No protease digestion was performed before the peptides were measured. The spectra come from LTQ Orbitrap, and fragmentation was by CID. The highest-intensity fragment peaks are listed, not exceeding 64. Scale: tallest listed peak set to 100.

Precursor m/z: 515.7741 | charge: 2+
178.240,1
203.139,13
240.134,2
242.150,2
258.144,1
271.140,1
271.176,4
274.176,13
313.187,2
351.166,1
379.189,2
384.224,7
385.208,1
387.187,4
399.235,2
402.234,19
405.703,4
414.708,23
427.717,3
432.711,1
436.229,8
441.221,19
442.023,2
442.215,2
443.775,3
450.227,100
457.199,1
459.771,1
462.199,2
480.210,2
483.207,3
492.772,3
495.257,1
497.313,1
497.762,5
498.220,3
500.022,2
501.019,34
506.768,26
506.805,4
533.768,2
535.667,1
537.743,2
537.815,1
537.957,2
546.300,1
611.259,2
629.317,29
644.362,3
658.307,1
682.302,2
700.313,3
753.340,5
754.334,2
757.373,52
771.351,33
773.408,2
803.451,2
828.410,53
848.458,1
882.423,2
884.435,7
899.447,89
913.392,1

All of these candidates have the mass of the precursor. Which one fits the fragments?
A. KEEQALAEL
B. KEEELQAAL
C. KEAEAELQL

B, sequence KEEELQAAL. Series b and y, matched ions: 6 for A, 14 for B and 5 for C.

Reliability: 99%
Annotated peaks: 203.139 (y2) | 240.134 (b2-H2O) | 242.150 (int. LQ) | 258.144 (b2) | 271.140 (int. QAA) | 274.176 (y3) | 313.187 (int. LQA) | 379.189 (b6++) | 384.224 (y4-H2O) | 385.208 (y4-NH3) | 387.187 (b3) | 402.234 (y4) | 405.703 (b7-H2O++) | 414.708 (b7++) | 441.221 (b8-H2O++) | 450.227 (b8++) | 498.220 (b4-H2O) | 506.768 (prec-H2O++) | 629.317 (b5) | 644.362 (y6) | 757.373 (b6) | 773.408 (y7) | 828.410 (b7) | 882.423 (b8-NH3) | 884.435 (y8-H2O) | 899.447 (b8)